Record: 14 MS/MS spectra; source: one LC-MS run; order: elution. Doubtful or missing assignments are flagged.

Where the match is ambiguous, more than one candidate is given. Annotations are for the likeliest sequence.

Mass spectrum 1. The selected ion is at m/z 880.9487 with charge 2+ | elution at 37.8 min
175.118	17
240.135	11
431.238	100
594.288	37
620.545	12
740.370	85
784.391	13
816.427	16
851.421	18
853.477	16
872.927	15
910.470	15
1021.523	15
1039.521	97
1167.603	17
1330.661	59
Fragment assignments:
  175.12 y1+ +R
  431.24 y3+ +QQ
  740.37 y6+ +PPD
  910.47 y8+ +GI
  1039.52 y9+ +E
  1167.60 y10+ +K
  594.29 b5+
  851.42 b7+ +KE
  1021.52 b9+ +GI
  1330.66 b12+ +PPD
Suggested sequence: SKIQDKEGIPPDQQR, carrying a sodium ion in place of a proton (+21.982 Da) at an undetermined site
Estimated confidence: tentative, 40%
Close rivals: none found

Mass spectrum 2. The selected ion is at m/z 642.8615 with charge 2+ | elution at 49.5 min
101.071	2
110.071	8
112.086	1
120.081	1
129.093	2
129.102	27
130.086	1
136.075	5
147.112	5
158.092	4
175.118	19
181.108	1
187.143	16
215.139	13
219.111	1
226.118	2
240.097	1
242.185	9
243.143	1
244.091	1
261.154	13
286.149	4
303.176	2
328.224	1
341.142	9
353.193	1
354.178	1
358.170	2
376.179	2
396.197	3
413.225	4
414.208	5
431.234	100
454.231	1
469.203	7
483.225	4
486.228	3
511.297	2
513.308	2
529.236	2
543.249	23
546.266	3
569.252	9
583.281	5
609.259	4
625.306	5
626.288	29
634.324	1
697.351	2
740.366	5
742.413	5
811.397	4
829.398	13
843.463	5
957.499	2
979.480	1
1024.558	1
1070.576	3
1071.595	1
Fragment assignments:
  147.11 y1+ +K
  261.15 y2+ +N
  376.18 y3+ +N(+0.98)
  829.40 y8+
  957.50 y9+ +K
  1070.58 y10+ +L
  215.14 b2+ +TI
  328.22 b3+ +L
  1024.56 b10+
  129.10 y1-H2O+
  130.09 y1-NH3+
  243.14 y2-H2O+
  358.17 y7-NH3++
  811.40 y8-H2O+
  187.14 a2+
Suggested sequence: TILKPGVEAN(+0.98)NK
Estimated confidence: confident, 98%
Close rivals: none found

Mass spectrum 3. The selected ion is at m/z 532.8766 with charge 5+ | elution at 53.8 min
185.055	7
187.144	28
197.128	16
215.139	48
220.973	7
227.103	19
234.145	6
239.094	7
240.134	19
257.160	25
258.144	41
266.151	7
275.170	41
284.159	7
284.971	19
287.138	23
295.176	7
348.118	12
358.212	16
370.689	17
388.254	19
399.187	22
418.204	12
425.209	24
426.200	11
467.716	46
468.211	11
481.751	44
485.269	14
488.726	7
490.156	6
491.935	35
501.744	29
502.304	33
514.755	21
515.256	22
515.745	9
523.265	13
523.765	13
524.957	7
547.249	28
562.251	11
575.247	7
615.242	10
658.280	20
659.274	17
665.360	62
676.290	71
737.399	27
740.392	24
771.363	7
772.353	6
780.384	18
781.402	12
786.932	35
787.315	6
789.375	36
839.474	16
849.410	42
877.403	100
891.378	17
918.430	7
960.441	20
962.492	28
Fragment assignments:
  418.20 y3+ +NER
  547.25 y4+ +E
  676.29 y5+ +E
  891.38 y7+ +SQ
  737.40 b13++
  491.94 b13+++
  786.93 b14++ +V
  524.96 b14+++
  287.14 y2-NH3+
  658.28 y5-H2O+
  787.32 y6-NH3+
  266.15 internal PVS-H2O
  284.16 internal PVS
  485.27 internal NLKE
Suggested sequence: RLSNLKEPQHQAAVPVSQEENER isolated at M+1
Estimated confidence: leaning, 80%
Close rivals: none found

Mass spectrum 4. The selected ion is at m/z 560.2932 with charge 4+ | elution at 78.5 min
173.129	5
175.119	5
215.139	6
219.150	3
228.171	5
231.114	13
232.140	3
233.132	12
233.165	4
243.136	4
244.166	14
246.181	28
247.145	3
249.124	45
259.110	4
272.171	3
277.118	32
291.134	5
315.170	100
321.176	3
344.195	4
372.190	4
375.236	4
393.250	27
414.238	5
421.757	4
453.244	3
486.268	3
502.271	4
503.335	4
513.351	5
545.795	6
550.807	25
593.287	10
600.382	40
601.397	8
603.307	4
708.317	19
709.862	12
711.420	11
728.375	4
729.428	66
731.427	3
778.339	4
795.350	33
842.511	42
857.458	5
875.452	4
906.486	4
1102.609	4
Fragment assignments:
  321.18 y3+ +SSK
  593.29 y6+ +GNT
  708.32 y7+ +N(+0.98)
  795.35 y8+ +S
  228.17 b2+ +KV
  375.24 b3+ +F
  503.34 b4+ +K
  600.38 b5+ +P
  502.27 b9++
  1102.61 b10+ +V
Suggested sequence: KVFKPSQGMVVEISN(+0.98)GNTSSK
Estimated confidence: leaning, 70%
Close rivals: none found

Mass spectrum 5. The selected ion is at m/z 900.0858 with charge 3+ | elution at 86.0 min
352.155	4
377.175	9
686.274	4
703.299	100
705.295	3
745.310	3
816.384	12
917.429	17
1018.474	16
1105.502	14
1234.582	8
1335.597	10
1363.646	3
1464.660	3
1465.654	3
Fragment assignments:
  377.18 y3+ +SDR
  703.30 y6+ +PND
  352.16 y6++
  816.38 y7+ +I
  917.43 y8+ +T
  1018.47 y9+ +T
  1105.50 y10+ +S
  1335.60 y12+ +TE
  1464.66 y13+ +E
  745.31 b6+
  1363.65 b11+
  686.27 y6-NH3+
  1465.65 y13+ isotope
Suggested sequence: GNESDK(+114.04)FTKIETESTTIPNDSDR
Estimated confidence: doubtful, 35%
Close rivals: none found

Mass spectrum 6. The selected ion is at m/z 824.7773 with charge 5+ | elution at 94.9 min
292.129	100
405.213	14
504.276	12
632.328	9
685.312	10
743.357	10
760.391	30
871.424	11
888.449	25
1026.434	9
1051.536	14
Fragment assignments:
  504.28 y4+
  632.33 y5+ +Q
  760.39 y6+ +Q
  888.45 y7+ +Q
  292.13 b2+ +YQ
  405.21 b3+ +L
  871.42 y7-NH3+
Suggested sequence: YQLQPDDSHYDEEREASKLDPTSYEAYQQQTQQK isolated at M+1
Estimated confidence: tentative, 60%
Close rivals: none found

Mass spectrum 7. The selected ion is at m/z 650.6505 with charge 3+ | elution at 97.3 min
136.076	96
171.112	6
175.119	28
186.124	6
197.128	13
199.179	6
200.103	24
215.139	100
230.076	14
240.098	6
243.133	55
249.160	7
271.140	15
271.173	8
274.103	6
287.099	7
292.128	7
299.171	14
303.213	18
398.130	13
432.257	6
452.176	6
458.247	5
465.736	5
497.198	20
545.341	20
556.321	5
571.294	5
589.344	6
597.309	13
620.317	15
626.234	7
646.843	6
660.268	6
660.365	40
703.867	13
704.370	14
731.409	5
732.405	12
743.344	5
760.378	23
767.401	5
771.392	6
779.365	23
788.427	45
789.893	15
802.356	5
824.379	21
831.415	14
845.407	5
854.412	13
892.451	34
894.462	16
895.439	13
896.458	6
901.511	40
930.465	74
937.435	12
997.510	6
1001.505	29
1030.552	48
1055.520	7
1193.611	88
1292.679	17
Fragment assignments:
  175.12 y1+ +R
  303.21 y2+ +K
  432.26 y3+ +E
  545.34 y4+ +L
  660.37 y5+ +D
  788.43 y6+ +Q
  901.51 y7+ +I
  1030.55 y8+ +E
  1193.61 y9+ +Y
  597.31 y9++
  1292.68 y10+ +V
  646.84 y10++
  703.87 y11++ +N
  789.89 y13++ +GN(+0.98)
  854.41 y14++ +E
  243.13 b2+ +LE
  771.39 y6-NH3+
  845.41 y14-H2O++
  215.14 a2+
  230.08 internal N(+0.98)N
  287.10 internal GN(+0.98)N
  136.08 imm Y
  704.37 y11++ isotope
Suggested sequence: LEEGN(+0.98)NVYEIQDLEKR
Estimated confidence: leaning, 80%
Close rivals: LEEGNN(+0.98)VYEIQDLEKR, doubtful, 15%
The doubt is over which residue is modified.

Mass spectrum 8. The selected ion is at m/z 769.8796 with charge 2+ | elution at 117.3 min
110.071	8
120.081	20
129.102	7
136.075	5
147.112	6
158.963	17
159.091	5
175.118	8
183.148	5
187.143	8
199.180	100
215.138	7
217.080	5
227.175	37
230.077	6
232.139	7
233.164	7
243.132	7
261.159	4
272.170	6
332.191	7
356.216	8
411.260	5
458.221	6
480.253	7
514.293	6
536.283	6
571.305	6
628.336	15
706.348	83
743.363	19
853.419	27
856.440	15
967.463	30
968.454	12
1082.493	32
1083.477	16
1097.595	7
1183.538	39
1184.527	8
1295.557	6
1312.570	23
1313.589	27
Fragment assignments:
  175.12 y1+ +R
  232.14 y2+ +G
  480.25 y4+ +FT
  706.35 y6+ +PE
  853.42 y7+ +F
  968.45 y8+ +N(+0.98)
  1082.49 y9+ +N
  1183.54 y10+ +T
  1312.57 y11+ +E
  227.18 b2+ +LL
  356.22 b3+ +E
  571.31 b5+ +TN
  1295.56 y11-NH3+
  199.18 a2+
  215.14 internal LE-CO
  230.08 internal NN(+0.98)
  243.13 internal LE
  458.22 internal LETN
  120.08 imm F
Suggested sequence: LLETNN(+0.98)FPEFTGR
Estimated confidence: tentative, 60%
Close rivals: LLETN(+0.98)NFPEFTGR, tentative, 40%
The doubt is over which residue is modified.

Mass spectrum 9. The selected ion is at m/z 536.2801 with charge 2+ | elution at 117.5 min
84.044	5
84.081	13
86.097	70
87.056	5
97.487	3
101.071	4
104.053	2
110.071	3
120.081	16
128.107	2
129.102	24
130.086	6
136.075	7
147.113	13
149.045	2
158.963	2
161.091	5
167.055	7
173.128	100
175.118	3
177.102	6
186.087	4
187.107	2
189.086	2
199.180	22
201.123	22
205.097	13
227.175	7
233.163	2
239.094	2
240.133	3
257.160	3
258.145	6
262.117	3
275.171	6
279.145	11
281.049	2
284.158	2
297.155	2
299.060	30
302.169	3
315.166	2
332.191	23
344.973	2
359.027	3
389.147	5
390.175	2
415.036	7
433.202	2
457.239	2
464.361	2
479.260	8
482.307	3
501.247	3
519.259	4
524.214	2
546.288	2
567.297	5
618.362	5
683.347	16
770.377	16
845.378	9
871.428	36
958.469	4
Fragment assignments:
  147.11 y1+ +K
  275.17 y2+ +Q
  332.19 y3+ +G
  479.26 y4+ +F
  683.35 y6+ +FG
  770.38 y7+ +S
  871.43 y8+ +T
  201.12 b2+ +SI
  302.17 b3+ +T
  129.10 y1-H2O+
  130.09 y1-NH3+
  257.16 y2-H2O+
  258.15 y2-NH3+
  315.17 y3-NH3+
  519.26 y5-NH3+
  284.16 b3-H2O+
  173.13 a2+
  161.09 internal TS-CO
  177.10 internal FG-CO
  186.09 internal GQ
  189.09 internal TS
  205.10 internal FG
  262.12 internal GFG
  390.18 internal GFGQ
  84.04 imm Q-NH3
  84.08 imm K-NH3
  86.10 imm L/I
  101.07 imm Q
  120.08 imm F
Suggested sequence: SITSFGFGQK
Estimated confidence: fairly confident, 90%
Close rivals: none found

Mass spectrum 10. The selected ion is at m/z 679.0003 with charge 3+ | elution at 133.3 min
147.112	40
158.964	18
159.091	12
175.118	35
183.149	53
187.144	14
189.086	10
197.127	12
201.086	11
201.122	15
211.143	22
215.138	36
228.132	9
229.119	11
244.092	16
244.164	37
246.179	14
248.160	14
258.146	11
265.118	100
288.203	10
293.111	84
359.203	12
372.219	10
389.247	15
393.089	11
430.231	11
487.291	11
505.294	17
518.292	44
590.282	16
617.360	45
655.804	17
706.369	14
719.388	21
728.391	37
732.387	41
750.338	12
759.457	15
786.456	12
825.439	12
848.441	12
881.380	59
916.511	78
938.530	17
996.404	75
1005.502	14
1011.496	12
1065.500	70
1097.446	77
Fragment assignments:
  175.12 y1+ +R
  288.20 y2+ +I
  389.25 y3+ +T
  518.29 y4+ +E
  617.36 y5+ +V
  732.39 y6+ +D
  881.38 y7+ +C(+45.99)
  996.40 y8+ +D
  1097.45 y9+ +T
  728.39 b6+
  825.44 b7+ +P
  938.53 b8+ +L
  372.22 y3-NH3+
  750.34 b13-H2O++
Suggested sequence: DGVK(+114.04)ITPLTDC(+45.99)DVETIR
Estimated confidence: tentative, 55%
Close rivals: none found

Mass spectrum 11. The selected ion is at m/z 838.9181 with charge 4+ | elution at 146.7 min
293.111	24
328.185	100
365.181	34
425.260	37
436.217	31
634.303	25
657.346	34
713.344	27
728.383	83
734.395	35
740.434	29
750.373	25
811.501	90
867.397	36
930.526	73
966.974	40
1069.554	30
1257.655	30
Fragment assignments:
  425.26 y3+ +LHR
  657.35 y5+ +MT
  728.38 y6+ +A
  1069.55 y9+ +NNI
  750.37 y14++
  867.40 y16++ +SM(+15.99)
  328.19 b3+ +VLD
  713.34 y13-NH3++
  293.11 internal YE
Suggested sequence: VLDIYEIENSSGVVVSM(+15.99)GGQTSNNIAMTLHR isolated at M+2
Estimated confidence: fairly confident, 90%
Close rivals: none found

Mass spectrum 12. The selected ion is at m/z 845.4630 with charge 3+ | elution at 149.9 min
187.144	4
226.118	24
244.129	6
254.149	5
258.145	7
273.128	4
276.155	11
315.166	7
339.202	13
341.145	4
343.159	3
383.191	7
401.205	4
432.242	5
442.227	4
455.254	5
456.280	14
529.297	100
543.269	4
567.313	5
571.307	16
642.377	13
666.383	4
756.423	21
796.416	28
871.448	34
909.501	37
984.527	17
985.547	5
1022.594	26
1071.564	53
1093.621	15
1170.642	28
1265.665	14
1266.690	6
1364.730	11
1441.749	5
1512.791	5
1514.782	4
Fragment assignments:
  276.16 y2+ +EK
  432.24 y4+ +GV
  529.30 y5+ +P
  642.38 y6+ +L
  756.42 y7+ +N
  871.45 y8+ +D
  984.53 y9+ +L
  1071.56 y10+ +S
  1170.64 y11+ +V
  1441.75 y14+ +N(+0.98)GV
  1512.79 y15+ +A
  244.13 b2+ +DK
  456.28 b4+ +LV
  571.31 b5+ +D
  796.42 b7+ +PQ
  909.50 b8+ +L
  455.25 b8++
  1022.59 b9+ +I
  1093.62 b10+ +A
  1265.67 b12+ +N(+0.98)G
  1364.73 b13+ +V
  258.15 y2-H2O+
  226.12 b2-H2O+
  339.20 b3-H2O+
  254.15 internal PGV
  341.15 internal DPQ
  343.16 internal LDN
  383.19 internal PGVE
Suggested sequence: DKLVDPQLIAN(+0.98)GVVSLDNLPGVEK
Estimated confidence: fairly confident, 95%
Close rivals: none found

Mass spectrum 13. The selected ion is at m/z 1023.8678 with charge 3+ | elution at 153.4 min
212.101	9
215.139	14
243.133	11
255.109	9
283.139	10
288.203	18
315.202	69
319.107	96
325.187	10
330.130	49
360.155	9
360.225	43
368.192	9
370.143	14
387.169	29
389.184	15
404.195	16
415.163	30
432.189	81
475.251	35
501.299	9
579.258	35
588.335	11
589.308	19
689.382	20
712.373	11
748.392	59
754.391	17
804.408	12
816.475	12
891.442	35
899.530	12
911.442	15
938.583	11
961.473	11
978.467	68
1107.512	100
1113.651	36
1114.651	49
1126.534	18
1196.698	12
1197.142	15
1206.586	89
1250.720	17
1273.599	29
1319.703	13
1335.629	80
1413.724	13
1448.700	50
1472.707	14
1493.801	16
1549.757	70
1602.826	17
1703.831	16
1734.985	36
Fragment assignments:
  360.23 y3+ +NVK
  475.25 y4+ +D
  588.34 y5+ +I
  689.38 y6+ +T
  804.41 y7+ +D
  891.44 y8+ +S
  978.47 y9+ +S
  1107.51 y10+ +E
  1206.59 y11+ +V
  1335.63 y12+ +E
  1448.70 y13+ +L
  1549.76 y14+ +T
  1319.70 y24++
  319.11 b2+ +(+43.01)-M(+15.99)Q
  432.19 b3+ +I
  579.26 b4+ +F
  1734.99 b15+
  255.11 b2-CH4SO+
  368.19 b3-CH4SO+
  415.16 b3-NH3+
  404.20 a3+
  215.14 internal TL
  243.13 internal LE
Suggested sequence: (+43.01)-M(+15.99)QIFVKTLTGKTITLEVESSDTIDNVK
Estimated confidence: fairly confident, 85%
Close rivals: none found

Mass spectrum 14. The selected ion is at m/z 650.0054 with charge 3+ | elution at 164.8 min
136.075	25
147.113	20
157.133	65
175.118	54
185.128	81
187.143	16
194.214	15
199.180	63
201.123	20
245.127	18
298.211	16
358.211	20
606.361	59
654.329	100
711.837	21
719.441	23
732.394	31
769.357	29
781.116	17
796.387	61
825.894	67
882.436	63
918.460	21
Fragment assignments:
  175.12 y1+ +R
  711.84 y10++
  769.36 y11++ +D
  825.89 y12++ +I
  882.44 y13++ +L
  185.13 b2+ +LA
  298.21 b3+ +L
  654.33 b11++
  157.13 a2+
  136.08 imm Y
Suggested sequence: LALIDDFREAYYW(+3.99)LR
Estimated confidence: doubtful, 35%
Close rivals: none found

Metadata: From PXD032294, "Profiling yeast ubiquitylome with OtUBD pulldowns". Sample organism: Saccharomyces cerevisiae. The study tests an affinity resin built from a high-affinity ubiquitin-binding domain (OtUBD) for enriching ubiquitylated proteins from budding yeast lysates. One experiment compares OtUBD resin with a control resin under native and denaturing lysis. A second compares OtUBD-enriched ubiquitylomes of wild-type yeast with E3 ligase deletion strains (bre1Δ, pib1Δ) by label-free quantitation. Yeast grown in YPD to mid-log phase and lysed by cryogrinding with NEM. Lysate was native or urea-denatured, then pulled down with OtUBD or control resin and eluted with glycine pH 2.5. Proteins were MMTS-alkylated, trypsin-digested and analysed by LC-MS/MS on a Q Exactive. Sample details: material: whole cell lysate, affinity pulldown eluate; medium: YPD; time: mid-exponential phase. Enzyme: trypsin. These spectra were measured on Q Exactive.